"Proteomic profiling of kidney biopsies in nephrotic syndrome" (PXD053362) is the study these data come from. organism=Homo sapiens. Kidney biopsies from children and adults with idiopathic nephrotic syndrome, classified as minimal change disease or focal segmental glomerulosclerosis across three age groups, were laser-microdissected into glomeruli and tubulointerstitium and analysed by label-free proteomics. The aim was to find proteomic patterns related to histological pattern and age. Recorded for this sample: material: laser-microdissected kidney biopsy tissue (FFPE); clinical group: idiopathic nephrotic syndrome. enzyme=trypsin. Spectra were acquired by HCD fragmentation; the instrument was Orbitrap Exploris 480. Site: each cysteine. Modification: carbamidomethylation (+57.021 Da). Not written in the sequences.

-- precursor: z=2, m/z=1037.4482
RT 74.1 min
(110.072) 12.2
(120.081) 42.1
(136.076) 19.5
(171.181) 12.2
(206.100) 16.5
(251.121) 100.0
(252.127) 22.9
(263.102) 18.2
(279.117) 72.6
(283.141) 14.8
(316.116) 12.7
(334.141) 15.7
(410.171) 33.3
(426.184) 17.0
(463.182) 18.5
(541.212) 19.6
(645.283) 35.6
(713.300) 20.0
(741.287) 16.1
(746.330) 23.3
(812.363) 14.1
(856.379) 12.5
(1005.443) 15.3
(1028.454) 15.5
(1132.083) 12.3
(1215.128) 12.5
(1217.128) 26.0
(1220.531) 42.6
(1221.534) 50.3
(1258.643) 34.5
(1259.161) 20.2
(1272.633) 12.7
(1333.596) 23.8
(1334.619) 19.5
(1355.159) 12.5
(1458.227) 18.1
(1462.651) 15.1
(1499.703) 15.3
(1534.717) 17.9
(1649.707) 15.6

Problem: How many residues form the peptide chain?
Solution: Residues: 18.

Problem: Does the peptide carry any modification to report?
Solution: Modifications to report: none.

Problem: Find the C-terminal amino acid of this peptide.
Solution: Serine, symbol S.

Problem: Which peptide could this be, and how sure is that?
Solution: MFFDAELSQMQTHVSDTS
Assignment confidence: very strong
Other possibilities: none

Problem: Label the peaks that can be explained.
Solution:
* 110.072 = immonium H
* 120.081 = immonium F
* 251.121 = a2
* 263.102 = int(FD)
* 279.117 = b2
* 316.116 = int(DAE)
* 334.141 = int(FDA)
* 410.171 = int(FFD)
* 426.184 = b3
* 463.182 = int(FDAE)
* 541.212 = b4
* 645.283 = y6
* 713.300 = a6
* 741.287 = b6
* 746.330 = y7
* 856.379 = y8-18
* 1005.443 = y9
* 1028.454 = p-18^2+
* 1220.531 = y11
* 1221.534 = y11 isotope
* 1333.596 = y12
* 1462.651 = y13

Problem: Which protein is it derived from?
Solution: Keratin, type II cytoskeletal 5 (KRT5, P13647), residues 305 to 322.